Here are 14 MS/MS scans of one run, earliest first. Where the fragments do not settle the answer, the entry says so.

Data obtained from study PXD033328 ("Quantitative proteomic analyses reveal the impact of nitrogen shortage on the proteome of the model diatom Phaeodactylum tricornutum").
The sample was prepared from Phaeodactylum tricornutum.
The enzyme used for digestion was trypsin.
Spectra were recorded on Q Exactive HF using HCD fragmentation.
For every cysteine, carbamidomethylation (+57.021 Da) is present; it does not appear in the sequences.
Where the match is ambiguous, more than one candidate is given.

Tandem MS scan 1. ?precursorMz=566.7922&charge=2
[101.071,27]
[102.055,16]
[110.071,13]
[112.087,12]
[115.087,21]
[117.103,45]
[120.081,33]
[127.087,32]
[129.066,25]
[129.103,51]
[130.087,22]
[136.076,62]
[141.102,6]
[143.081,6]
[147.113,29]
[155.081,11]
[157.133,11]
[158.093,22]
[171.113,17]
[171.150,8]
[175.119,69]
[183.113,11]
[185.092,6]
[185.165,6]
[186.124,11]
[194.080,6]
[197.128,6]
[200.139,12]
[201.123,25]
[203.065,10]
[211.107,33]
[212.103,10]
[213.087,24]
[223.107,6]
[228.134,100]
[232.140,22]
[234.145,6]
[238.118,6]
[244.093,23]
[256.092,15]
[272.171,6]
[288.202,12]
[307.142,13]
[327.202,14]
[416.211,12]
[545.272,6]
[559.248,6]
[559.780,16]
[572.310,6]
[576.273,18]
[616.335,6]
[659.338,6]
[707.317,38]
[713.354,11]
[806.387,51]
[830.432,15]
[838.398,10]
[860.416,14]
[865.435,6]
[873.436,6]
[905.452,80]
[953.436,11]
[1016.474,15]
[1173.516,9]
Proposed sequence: VQVVMNTEGR (fairly confident, 90%)
Assigned peaks:
101.07	imm(Q)
102.06	imm(E)
112.09	imm(R-NH3)
158.09	y_1-NH3
175.12	y_1
200.14	a_2
211.11	b_2-NH3
228.13	b_2
232.14	y_2
327.20	b_3
559.25	y_5-NH3
576.27	y_5
707.32	y_6
806.39	y_7
905.45	y_8
1016.47	y_9-NH3

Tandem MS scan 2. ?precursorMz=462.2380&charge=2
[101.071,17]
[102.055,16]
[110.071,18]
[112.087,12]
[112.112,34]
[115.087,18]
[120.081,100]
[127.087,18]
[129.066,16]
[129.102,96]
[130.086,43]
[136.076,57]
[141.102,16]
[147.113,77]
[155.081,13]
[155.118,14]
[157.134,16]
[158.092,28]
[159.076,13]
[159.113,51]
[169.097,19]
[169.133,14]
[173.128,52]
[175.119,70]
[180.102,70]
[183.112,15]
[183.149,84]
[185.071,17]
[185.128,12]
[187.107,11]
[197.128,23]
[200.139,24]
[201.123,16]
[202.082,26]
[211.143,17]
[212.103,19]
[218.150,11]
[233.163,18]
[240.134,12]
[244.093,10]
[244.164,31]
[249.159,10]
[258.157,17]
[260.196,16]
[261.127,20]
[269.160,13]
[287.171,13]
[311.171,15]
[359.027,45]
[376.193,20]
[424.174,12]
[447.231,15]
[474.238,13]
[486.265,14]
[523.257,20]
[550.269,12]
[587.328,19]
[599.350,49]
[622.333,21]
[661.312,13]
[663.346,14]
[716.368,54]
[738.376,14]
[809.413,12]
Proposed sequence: LM[+15.9949]LVEM[+15.9949]R (fairly confident, 90%)
Assigned peaks:
102.06	imm(E)
112.09	imm(R-NH3)
158.09	y_1-NH3
175.12	y_1
197.13	b_2-CH4SO
258.16	y_2-CH4SO
261.13	b_2
486.27	y_4-CH4SO
550.27	y_4
599.35	y_5-CH4SO
663.35	y_5

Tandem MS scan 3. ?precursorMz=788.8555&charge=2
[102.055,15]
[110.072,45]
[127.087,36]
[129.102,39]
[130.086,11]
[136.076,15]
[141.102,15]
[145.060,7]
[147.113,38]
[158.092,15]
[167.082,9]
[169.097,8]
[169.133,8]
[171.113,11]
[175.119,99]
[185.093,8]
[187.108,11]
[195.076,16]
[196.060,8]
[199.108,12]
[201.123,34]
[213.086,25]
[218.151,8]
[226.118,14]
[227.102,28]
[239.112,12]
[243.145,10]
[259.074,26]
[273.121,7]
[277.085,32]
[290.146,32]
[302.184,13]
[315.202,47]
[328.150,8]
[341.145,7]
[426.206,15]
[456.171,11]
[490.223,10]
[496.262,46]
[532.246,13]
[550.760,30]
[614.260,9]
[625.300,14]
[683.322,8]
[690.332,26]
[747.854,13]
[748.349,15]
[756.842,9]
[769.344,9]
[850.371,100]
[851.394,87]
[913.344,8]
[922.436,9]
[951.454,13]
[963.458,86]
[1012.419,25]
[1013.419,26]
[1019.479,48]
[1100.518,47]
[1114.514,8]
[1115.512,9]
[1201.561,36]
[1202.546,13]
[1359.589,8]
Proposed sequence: EM[+15.9949]VTHLCSLAEDR (confident, 99%)
Assigned peaks:
102.06	a_1
110.07	imm(H)
158.09	y_1-NH3
175.12	y_1
201.12	internal VT
213.09	b_2-CH4SO
239.11	internal TH
259.07	b_2-H2O
273.12	y_2-NH3
277.09	b_2
290.15	y_2
490.22	y_4
550.76	y_9^2+
614.26	b_5
850.37	y_7
963.46	y_8
1100.52	y_9
1201.56	y_10

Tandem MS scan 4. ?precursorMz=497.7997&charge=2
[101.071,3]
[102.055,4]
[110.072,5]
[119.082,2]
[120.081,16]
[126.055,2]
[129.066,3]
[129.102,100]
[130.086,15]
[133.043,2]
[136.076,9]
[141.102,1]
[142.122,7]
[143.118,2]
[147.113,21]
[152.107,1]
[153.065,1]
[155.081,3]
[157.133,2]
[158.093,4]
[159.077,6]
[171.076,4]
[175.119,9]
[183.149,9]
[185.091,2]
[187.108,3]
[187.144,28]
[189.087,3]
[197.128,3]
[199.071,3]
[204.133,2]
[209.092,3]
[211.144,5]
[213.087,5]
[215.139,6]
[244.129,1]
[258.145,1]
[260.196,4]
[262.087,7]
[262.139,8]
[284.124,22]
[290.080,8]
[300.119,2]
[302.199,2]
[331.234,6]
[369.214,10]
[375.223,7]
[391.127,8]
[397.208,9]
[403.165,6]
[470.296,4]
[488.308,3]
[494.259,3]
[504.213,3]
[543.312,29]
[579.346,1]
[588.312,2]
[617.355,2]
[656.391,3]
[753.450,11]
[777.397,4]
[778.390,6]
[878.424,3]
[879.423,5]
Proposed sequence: [+42.0106]-AKPIPDAIK (confident, 98%)
Assigned peaks:
129.10	y_1-H2O
130.09	y_1-NH3
147.11	y_1
260.20	y_2
331.23	y_3
543.31	y_5
656.39	y_6
753.45	y_7
Probably co-isolated: ITCEILDK/2 at m/z 496.26, with b_2 215.14, y_2 262.14, y_3 375.22, y_4 488.31, b_4 504.21, y_7 878.42

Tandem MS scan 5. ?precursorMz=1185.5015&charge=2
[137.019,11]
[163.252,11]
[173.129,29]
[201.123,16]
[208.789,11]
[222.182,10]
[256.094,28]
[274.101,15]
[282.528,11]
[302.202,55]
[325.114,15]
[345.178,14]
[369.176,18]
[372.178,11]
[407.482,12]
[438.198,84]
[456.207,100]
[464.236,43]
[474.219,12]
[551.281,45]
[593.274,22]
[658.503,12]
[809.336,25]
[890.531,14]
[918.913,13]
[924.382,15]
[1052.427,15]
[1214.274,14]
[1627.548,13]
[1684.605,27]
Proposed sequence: SIDGTIVGSDDEEQDTDETESK (fairly confident, 90%)
Assigned peaks:
173.13	a_2
201.12	b_2
256.09	internal DGT-H2O
274.10	internal DGT
345.18	y_3-H2O
456.21	b_5-H2O
464.24	y_4
474.22	b_5
593.27	y_5
809.34	y_7
924.38	y_8
1052.43	y_9
1684.61	y_15

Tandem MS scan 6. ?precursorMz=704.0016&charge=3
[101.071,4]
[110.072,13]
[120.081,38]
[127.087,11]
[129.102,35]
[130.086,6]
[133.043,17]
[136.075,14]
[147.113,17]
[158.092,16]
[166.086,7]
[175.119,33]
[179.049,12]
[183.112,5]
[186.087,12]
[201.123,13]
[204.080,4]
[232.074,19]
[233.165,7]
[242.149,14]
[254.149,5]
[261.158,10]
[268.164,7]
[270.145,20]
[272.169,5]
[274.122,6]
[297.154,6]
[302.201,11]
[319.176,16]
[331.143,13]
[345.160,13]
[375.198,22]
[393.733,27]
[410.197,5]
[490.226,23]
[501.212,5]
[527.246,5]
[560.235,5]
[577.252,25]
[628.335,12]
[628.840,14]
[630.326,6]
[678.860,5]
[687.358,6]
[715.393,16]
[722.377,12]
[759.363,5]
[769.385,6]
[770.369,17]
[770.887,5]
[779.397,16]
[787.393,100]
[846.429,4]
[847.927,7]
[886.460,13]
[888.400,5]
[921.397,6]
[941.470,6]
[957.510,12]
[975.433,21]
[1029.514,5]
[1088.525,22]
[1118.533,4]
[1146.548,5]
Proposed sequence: NADDHNSTPSIGDVNELRR (fairly confident, 90%)
Assigned peaks:
110.07	imm(H)
158.09	a_2
175.12	y_1
186.09	b_2
393.73	y_6^2+
628.34	y_11^2+
628.84	y_11^2+ iso1
678.86	y_12^2+
722.38	y_13^2+
770.89	y_14-NH3^2+
779.40	y_14^2+
847.93	y_15^2+
941.47	y_8-NH3

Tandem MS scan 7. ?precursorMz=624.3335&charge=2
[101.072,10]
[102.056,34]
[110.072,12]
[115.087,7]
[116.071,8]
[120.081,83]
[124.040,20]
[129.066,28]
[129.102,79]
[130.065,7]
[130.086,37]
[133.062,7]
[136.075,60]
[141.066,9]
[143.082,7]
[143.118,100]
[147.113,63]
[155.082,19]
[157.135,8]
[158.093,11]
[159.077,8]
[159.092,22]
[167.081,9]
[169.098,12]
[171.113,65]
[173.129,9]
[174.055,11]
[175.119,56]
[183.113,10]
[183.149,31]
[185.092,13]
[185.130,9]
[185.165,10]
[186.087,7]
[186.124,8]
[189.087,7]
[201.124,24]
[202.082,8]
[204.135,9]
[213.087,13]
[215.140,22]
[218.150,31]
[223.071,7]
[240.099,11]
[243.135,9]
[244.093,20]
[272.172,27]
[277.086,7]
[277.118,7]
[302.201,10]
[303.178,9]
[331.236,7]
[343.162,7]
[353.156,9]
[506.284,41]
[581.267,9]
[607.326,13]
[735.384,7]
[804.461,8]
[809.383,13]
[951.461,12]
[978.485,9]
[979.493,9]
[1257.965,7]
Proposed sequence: AVVDQQFELAK (confident, 98%)
Assigned peaks:
101.07	imm(Q)
102.06	imm(E)
120.08	imm(F)
129.10	y_1-H2O
130.09	y_1-NH3
143.12	a_2
147.11	y_1
171.11	b_2
201.12	y_2-NH3
218.15	y_2
331.24	y_3
343.16	internal VDQ
978.49	y_8
979.49	y_8 iso1

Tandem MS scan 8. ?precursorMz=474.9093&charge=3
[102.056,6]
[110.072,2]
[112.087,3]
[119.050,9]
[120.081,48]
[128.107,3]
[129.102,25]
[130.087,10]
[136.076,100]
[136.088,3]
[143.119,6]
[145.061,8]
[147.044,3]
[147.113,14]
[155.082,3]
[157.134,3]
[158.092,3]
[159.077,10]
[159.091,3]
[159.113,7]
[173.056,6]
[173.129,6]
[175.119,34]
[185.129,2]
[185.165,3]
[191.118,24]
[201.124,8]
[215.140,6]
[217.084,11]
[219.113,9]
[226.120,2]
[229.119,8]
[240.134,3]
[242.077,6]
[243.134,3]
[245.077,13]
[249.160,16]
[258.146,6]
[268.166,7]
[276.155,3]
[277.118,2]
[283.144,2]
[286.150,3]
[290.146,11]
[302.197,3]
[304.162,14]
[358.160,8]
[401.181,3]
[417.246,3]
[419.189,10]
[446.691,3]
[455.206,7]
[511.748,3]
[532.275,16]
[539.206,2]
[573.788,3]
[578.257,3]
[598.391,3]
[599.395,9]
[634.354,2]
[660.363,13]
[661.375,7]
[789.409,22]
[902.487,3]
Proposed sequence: YLDEIEKIEDR (confident, 99%)
Assigned peaks:
102.06	imm(E)
112.09	imm(R-NH3)
136.08	imm(Y)
158.09	y_1-NH3
175.12	y_1
249.16	a_2
290.15	y_2
358.16	internal LDE
401.18	y_3-H2O
419.19	y_3
532.28	y_4
573.79	y_9^2+
660.36	y_5
789.41	y_6
902.49	y_7

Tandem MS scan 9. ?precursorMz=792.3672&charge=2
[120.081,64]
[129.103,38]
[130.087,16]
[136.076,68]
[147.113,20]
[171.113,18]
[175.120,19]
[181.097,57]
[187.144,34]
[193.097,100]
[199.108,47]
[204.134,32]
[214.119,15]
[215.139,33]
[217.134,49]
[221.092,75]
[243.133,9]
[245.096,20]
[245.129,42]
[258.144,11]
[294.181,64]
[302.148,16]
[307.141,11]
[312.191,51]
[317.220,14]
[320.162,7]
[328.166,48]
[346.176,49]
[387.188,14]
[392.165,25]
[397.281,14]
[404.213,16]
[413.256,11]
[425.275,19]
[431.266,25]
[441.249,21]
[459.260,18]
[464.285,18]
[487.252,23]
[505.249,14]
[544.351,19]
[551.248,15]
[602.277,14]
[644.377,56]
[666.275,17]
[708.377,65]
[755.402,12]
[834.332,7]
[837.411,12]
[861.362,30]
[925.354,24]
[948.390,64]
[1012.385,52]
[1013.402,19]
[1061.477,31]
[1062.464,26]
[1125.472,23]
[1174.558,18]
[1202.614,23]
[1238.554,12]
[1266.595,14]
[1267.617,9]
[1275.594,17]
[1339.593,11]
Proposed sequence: FPTLLSGSDDM[+15.9949]QEK (confident, 99%)
Assigned peaks:
120.08	imm(F)
129.10	y_1-H2O
130.09	y_1-NH3
147.11	y_1
217.13	a_2
245.13	b_2
258.14	y_2-H2O
294.18	internal PTL-H2O
312.19	internal PTL
328.17	b_3-H2O
346.18	b_3
387.19	y_3-NH3
404.21	y_3
425.28	internal PTLL
431.27	a_4
441.25	b_4-H2O
459.26	b_4
487.25	y_4-CH4SO
551.25	y_4
602.28	y_5-CH4SO
666.28	y_5
861.36	y_8-CH4SO
925.35	y_8
948.39	y_9-CH4SO
1012.39	y_9
1061.48	y_10-CH4SO
1125.47	y_10
1174.56	y_11-CH4SO
1238.55	y_11
1339.59	y_12

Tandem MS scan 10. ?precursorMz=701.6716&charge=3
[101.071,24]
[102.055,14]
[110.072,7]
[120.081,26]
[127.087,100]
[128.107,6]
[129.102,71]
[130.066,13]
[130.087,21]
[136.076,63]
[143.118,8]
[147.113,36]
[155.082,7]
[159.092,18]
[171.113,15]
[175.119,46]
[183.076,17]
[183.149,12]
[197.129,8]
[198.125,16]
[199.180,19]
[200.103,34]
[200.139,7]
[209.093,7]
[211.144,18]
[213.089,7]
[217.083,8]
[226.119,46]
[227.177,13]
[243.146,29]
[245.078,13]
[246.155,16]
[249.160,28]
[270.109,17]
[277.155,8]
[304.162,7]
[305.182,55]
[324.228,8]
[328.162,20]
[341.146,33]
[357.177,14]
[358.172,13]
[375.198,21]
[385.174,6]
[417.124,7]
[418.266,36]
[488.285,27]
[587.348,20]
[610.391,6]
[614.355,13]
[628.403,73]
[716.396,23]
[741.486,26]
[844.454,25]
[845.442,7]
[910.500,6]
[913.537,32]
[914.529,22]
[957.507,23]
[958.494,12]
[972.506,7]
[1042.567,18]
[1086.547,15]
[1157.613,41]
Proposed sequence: AQQLENWM[+15.9949]NQQEVLAER (confident, 99%)
Assigned peaks:
101.07	imm(Q)
102.06	imm(E)
159.09	imm(W)
175.12	y_1
183.08	b_2-NH3
200.10	b_2
304.16	y_2
328.16	b_3
357.18	internal LEN
358.17	y_3-NH3
375.20	y_3
488.29	y_4
587.35	y_5
716.40	y_6
844.45	y_7
972.51	y_8
1086.55	y_9

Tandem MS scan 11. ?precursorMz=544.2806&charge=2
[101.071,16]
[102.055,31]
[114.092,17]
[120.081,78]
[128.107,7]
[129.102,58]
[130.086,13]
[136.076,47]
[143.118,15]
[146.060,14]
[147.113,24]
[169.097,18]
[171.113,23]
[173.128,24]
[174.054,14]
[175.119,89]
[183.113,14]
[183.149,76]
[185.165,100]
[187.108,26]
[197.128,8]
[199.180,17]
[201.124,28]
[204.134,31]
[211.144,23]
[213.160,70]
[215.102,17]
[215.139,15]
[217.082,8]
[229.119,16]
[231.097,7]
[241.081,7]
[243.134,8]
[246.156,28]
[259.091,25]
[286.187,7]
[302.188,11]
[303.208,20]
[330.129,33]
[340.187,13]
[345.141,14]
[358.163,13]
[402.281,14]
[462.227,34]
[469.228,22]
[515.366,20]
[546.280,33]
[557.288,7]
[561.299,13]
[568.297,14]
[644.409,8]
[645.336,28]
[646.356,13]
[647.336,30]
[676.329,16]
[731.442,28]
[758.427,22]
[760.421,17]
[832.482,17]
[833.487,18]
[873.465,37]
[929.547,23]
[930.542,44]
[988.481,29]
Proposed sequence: VDDLVNWAR (confident, 99%)
Assigned peaks:
175.12	y_1
187.11	a_2
215.10	b_2
246.16	y_2
330.13	b_3
546.28	y_4
645.34	y_5
758.43	y_6
873.47	y_7
988.48	y_8

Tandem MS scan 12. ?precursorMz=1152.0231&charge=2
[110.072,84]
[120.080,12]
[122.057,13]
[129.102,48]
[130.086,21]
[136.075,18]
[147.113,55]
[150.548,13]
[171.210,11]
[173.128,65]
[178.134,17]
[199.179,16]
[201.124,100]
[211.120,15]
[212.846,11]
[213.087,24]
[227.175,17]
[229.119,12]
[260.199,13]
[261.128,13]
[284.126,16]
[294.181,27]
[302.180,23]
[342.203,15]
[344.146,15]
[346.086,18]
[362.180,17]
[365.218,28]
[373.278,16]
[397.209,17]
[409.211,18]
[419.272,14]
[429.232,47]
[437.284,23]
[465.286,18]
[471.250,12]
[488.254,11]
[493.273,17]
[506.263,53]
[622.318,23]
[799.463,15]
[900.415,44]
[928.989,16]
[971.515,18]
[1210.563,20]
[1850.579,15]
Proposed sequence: SLIDVEDQEM[+15.9949]QVDYEQFAK (fairly confident, 90%)
Assigned peaks:
120.08	imm(F)
129.10	y_1-H2O
130.09	y_1-NH3
136.08	imm(Y)
147.11	y_1
173.13	a_2
201.12	b_2
342.20	internal LID
344.15	internal DVE
365.22	y_3
429.23	b_4
493.27	y_4
622.32	y_5
900.42	b_8
1210.56	y_10-CH4SO

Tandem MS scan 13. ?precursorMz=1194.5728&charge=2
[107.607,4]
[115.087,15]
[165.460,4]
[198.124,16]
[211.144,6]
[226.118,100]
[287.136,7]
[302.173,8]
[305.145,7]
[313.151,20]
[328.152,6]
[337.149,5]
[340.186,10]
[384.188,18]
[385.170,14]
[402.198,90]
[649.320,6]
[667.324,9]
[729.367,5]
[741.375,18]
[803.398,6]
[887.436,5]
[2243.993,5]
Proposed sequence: LGATM[+15.9949]LEAM[+15.9949]GLEAPETPLEPQSA (tentative, 60%)
Assigned peaks:
198.12	internal PQ-CO
211.14	internal PL
226.12	internal PQ
287.14	y_3-H2O
305.15	y_3
313.15	internal PQS
328.15	internal PET
340.19	internal PLE
384.19	y_4-H2O
385.17	y_4-NH3
402.20	y_4
741.38	y_7
803.40	b_8

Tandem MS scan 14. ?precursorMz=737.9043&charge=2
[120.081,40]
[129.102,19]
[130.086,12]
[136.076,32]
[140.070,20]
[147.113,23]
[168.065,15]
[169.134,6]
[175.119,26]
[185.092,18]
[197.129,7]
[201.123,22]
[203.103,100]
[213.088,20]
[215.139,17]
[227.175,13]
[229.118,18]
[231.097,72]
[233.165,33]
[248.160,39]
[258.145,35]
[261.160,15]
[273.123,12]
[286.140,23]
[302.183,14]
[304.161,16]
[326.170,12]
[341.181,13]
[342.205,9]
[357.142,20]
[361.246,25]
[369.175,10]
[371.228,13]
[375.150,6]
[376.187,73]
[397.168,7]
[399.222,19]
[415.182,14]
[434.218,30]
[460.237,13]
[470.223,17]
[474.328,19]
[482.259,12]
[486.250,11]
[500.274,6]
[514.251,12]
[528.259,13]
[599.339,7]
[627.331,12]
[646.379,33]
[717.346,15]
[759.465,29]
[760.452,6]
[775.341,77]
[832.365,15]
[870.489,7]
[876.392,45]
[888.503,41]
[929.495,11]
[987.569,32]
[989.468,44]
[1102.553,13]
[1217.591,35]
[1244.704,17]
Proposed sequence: TESGLVEIGDIITK (confident, 99%)
Assigned peaks:
129.10	y_1-H2O
130.09	y_1-NH3
147.11	y_1
203.10	a_2
213.09	b_2-H2O
231.10	b_2
248.16	y_2
258.15	internal SGL
286.14	internal IGD
342.21	internal LVE
357.14	b_4-H2O
361.25	y_3
371.23	y_7-H2O^2+
375.15	b_4
399.22	internal GLVE
415.18	internal EIGD
470.22	b_5-H2O
474.33	y_4
646.38	y_6
759.47	y_7
870.49	y_8-H2O
888.50	y_8
987.57	y_9
1244.70	y_12